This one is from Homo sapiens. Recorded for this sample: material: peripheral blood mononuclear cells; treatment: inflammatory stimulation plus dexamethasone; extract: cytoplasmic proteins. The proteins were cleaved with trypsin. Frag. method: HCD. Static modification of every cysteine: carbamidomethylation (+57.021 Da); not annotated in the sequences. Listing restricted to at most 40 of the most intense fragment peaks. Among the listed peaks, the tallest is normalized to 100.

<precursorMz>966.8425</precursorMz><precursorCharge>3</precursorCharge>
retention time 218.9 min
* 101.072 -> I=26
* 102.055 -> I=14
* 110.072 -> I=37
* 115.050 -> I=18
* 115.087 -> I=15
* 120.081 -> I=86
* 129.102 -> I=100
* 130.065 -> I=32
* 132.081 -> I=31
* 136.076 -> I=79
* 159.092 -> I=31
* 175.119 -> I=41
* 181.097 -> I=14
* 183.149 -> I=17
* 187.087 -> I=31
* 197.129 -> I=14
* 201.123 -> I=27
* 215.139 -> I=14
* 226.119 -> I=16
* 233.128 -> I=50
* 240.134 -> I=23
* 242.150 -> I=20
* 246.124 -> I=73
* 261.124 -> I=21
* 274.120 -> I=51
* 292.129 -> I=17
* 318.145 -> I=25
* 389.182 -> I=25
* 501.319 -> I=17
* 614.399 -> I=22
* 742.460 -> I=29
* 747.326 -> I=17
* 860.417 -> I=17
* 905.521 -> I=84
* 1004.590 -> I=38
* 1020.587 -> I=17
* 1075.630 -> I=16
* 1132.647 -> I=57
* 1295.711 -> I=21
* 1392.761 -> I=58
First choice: SWSEKELKELFEPYGAVYQINVLR - 99%
PTMs: none
Chemical formula: C135H204N32O39
Theoretical neutral mass: 2897.4963 Da
Share of listed intensity explained: 70%
Bond coverage: 13 of 23
Protein: CUGBP Elav-like family member 2 (CELF2, O95319)
Location: 50-73
Protein's organism: Homo sapiens
Ion assignments: 175.119 -> y1 +R | 501.319 -> y4 +NVL | 614.399 -> y5 +I | 742.460 -> y6 +Q | 905.521 -> y7 +Y | 1004.590 -> y8 +V | 1075.630 -> y9 +A | 1132.647 -> y10 +G | 1295.711 -> y11 +Y | 1392.761 -> y12 +P | 274.120 -> b2 +SW | 747.326 -> b6 | 860.417 -> b7 +L | 246.124 -> a2 | 233.128 -> int. PY-28 | 242.150 -> int. QI | 261.124 -> int. PY | 292.129 -> int. YQ | 318.145 -> int. PYG | 389.182 -> int. PYGA | 101.072 -> imm(Q) | 102.055 -> imm(E) | 120.081 -> imm(F) | 136.076 -> imm(Y) | 159.092 -> imm(W)